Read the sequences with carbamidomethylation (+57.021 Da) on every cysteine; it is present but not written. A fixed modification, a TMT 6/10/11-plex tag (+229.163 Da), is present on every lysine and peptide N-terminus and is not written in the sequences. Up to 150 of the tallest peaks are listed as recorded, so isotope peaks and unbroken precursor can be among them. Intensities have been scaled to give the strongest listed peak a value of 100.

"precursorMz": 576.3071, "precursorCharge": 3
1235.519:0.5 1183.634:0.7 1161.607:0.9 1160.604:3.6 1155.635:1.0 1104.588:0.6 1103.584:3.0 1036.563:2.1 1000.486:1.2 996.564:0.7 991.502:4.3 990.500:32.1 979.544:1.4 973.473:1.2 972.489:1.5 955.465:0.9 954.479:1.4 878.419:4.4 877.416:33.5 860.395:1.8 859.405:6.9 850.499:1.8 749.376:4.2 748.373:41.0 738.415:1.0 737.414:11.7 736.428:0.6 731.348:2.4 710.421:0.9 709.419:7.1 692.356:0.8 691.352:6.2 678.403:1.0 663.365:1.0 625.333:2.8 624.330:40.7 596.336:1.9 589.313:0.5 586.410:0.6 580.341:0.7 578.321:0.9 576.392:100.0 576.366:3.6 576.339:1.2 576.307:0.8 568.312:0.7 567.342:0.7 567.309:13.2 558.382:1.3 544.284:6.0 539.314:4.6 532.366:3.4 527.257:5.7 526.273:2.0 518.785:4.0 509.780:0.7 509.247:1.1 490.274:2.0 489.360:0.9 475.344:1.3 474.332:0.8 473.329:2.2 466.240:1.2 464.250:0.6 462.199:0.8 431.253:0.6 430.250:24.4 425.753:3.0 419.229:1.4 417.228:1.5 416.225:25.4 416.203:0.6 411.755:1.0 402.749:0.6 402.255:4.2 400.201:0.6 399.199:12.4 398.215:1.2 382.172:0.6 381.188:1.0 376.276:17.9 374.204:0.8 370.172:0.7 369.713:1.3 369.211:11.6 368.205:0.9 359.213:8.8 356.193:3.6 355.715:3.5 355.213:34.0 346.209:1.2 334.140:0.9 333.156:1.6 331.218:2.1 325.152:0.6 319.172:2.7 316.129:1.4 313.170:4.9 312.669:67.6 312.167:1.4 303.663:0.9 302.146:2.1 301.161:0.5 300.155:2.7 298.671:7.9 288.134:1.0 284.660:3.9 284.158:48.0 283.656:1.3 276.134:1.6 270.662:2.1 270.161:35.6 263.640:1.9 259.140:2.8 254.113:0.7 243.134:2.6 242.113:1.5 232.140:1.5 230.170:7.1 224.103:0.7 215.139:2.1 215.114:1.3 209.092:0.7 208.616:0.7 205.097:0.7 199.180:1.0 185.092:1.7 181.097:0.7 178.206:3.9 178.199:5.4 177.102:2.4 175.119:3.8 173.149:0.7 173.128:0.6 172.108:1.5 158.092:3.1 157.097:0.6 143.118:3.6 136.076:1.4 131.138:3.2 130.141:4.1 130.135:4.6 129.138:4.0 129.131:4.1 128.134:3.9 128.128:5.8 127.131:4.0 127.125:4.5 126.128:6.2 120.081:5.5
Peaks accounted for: b4++ (312.669), b3++ (284.158), y7 (748.373), b4 (624.330), y8 (877.416), y9 (990.500), y4 (416.225), b2 (430.250), b3 (567.309), y4-NH3 (399.199), b5 (737.414), b5++ (369.211), b1 (359.213), a5 (709.419), tag ion (230.170), y8-H2O (859.405), y6 (691.352), reporter (126.128), y5 (544.284), reporter (128.128), y5-NH3 (527.257), imm(F) (120.081), b4++ isotope (313.170), a3 (539.314), reporter (130.135), reporter (127.125), y8 isotope (878.419), y9 isotope (991.502), a2 (402.255), y7 isotope (749.376), reporter (129.131), reporter (130.141), reporter (129.138), b8++ (518.785), reporter (127.131), reporter (128.134), b3++ isotope (284.660), y1 (175.119), y11 (1160.604), reporter (131.138), y1-NH3 (158.092), b6++ (425.753), y10 (1103.584), b4 isotope (625.333), internal LEG (300.155), y3 (319.172), internal LE (243.134), internal GF-CO (177.102), y7-NH3 (731.348), b8 (1036.563), a1 (331.218), y3-NH3 (302.146), internal LE-CO (215.139), b7++ (490.274), y5-H2O (526.273), y5-H2O++ (263.640), a4 (596.336), y8-NH3 (860.395), b6 (850.499), internal PS (185.092), internal GFQ (333.156), internal FQ (276.134), y2 (232.140), internal PSG (242.113), y4 isotope (417.228), y9-H2O (972.489), b7 (979.544), internal EGF-H2O (316.129), y2-NH3 (215.114), b5++ isotope (369.713), y9-NH3 (973.473), y4-H2O (398.215), a9 (1155.635), b5 isotope (738.415), internal EGF (334.140), b4-H2O++ (303.663), a5 isotope (710.421), y11 isotope (1161.607), y6 isotope (692.356), internal EGFQ (462.199), prec+++ (576.307), internal QPSG (370.172), b8-H2O++ (509.780), internal PSG-H2O (224.103), b9 (1183.634), internal GF (205.097), y4++ (208.616), b3 isotope (568.312), b2 isotope (431.253), y4-NH3 isotope (400.201), y10 isotope (1104.588), internal PS-CO (157.097), y3-H2O (301.161)
Proposed peptide: EAHGILEGFQPSGR
Confidence: confident
Modifications: only the fixed ones
Explained intensity: 68%
Taxon: Mus musculus
Order not shown by the fragments: none

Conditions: Source species: Mus musculus. Experimental condition: run type: fraction series; material: liver; genotype: Hlcs floxed; time: 24 h fasted; tmt mix: eGFP-injected control and iCre-injected Hlcs liver knockout; fraction: 13. For digestion, trypsin was used. For these measurements the instrument was Orbitrap Fusion Lumos and fragmentation was done by HCD.